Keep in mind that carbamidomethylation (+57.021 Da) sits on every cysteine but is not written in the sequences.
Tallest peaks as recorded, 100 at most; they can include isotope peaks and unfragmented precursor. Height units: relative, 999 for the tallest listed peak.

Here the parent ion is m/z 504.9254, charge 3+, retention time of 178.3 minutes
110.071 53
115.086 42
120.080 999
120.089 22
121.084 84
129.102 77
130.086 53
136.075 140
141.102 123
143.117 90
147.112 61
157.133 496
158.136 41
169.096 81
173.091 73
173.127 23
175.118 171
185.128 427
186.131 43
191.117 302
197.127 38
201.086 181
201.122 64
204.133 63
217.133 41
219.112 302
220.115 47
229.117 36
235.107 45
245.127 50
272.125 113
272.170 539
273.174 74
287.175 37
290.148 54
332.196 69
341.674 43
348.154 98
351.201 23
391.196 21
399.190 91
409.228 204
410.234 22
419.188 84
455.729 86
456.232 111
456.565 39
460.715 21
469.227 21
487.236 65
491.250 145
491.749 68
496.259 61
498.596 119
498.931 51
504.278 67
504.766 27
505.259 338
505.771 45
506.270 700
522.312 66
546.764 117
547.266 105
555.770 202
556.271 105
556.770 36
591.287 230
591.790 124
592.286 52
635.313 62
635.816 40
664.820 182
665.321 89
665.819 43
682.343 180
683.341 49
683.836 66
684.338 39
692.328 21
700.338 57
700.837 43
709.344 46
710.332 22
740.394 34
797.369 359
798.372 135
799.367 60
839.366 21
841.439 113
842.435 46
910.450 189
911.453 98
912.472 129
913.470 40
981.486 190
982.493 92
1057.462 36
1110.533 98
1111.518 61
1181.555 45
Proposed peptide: LAFAEALDCLHPR
Certainty: 99%
Close rivals: none close
Modifications: only the fixed ones; Intensity explained: 67%; Bond coverage: 12 of 12; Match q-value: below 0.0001
Ions assigned: 110.071 [H immonium], 120.080 [F immonium], 121.084 [F immonium iso1], 157.133 [a2], 158.136 [a2 iso1], 173.091 [internal-AE-CO], 175.118 [y1], 185.128 [b2], 186.131 [b2 iso1], 191.117 [internal-AF-CO], 201.086 [internal-AE], 201.122 [internal-LD-CO], 219.112 [internal-AF], 220.115 [internal-AF iso1], 229.117 [internal-LD], 272.170 [y2], 273.174 [y2 iso1], 290.148 [internal-AFA], 332.196 [b3], 341.674 [y5++], 348.154 [internal-FAE], 399.190 [y6++], 409.228 [y3], 410.234 [y3 iso1], 419.188 [internal-AFAE], 455.729 [y7++], 491.250 [y8++], 491.749 [y8++ iso1], 522.312 [y4], 546.764 [y9-H2O++], 547.266 [y9-H2O++ iso1], 555.770 [y9++], 556.271 [y9++ iso1], 556.770 [y9++ iso2], 591.287 [y10++], 591.790 [y10++ iso1], 664.820 [y11++], 665.321 [y11++ iso1], 665.819 [y11++ iso2], 682.343 [y5], 683.341 [y5 iso1], 700.338 [y12++], 700.837 [y12++ iso1], 797.369 [y6], 798.372 [y6 iso1], 910.450 [y7], 911.453 [y7 iso1], 981.486 [y8], 982.493 [y8 iso1], 1110.533 [y9]

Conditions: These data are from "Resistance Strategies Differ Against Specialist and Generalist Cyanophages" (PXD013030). Sample details: organism: Synechococcus; treatment: cyanophage infection. The peptides come from proteins digested with trypsin. The fragmentation method was HCD, and the measurements were made on Q Exactive.